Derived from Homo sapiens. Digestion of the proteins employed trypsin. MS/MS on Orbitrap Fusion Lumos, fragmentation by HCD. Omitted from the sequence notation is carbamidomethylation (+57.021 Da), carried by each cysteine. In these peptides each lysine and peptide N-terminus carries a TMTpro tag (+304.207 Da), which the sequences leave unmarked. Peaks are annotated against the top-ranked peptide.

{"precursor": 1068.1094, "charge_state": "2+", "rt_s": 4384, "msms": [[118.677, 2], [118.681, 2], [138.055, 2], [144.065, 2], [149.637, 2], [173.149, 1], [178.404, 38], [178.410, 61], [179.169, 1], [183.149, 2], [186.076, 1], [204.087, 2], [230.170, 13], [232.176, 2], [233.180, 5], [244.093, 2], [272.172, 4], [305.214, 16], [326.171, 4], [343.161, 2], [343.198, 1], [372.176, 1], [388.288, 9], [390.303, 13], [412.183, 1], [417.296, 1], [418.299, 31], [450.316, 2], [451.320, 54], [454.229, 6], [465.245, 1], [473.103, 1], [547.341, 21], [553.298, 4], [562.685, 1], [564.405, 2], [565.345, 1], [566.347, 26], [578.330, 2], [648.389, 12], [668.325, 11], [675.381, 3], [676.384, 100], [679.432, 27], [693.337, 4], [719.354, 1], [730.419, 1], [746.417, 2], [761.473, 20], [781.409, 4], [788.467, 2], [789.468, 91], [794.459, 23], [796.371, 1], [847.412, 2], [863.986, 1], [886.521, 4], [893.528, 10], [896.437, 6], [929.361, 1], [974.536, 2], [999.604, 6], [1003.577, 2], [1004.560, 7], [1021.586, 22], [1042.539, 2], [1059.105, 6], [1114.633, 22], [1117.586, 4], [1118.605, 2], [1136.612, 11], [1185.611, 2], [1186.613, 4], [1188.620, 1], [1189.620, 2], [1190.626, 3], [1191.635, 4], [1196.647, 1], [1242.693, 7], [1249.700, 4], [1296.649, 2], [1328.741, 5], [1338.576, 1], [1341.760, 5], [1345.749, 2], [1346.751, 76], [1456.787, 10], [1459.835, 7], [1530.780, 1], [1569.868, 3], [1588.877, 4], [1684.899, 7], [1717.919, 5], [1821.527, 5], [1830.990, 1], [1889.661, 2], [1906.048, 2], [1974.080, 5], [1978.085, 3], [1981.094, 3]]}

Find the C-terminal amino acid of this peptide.
K = lysine.

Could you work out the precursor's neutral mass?
2134.204 Da, where the mass equals 2 times (m/z − 1.00728).

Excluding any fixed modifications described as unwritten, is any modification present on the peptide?
No.

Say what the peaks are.
676.384 (b(3)); 789.468 (b(4)); 1346.751 (y(9)); 451.320 (y(1)); 418.299 (b(1)); 679.432 (y(3)); 566.347 (y(2)); 794.459 (y(4)); 1114.633 (b(7)); 1021.586 (y(6)); 547.341 (b(2)); 761.473 (a(4)); 305.214 (cleaved tag); 390.303 (a(1)); 648.389 (a(3)); 1136.612 (y(7)); 668.325 (internal PLDQVD); 893.528 (y(5)); 1456.787 (b(10)); 1459.835 (y(10)); 1004.560 (y(6)-NH3); 1684.899 (b(12)); 1242.693 (b(8)); 999.604 (b(6)); 1059.105 (precursor-H2O^2); 454.229 (internal PLDQ); 1328.741 (y(9)-H2O); 1341.760 (b(9)); 1717.919 (y(12)); 553.298 (internal PLDQV); 886.521 (b(5)); 326.171 (internal PLD); 1249.700 (y(8)); 1588.877 (y(11)); 1569.868 (b(11)); 244.093 (internal DQ); 1003.577 (y(6)-H2O); 343.161 (internal DQV); 1118.605 (y(7)-H2O); 730.419 (y(10)^2); 372.176 (internal EEI)

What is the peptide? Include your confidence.
1. IEEIPLDQVDIDK	0.99

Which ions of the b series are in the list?
b1, b2, b3, b4, b5, b6, b7, b8, b9, b10, b11 and b12.

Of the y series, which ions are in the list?
y1, y2, y3, y4, y5, y6, y7, y8, y9, y10, y11 and y12.

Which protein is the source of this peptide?
Ubiquitin carboxyl-terminal hydrolase 7 (USP7, Q93009), residues 972 to 984.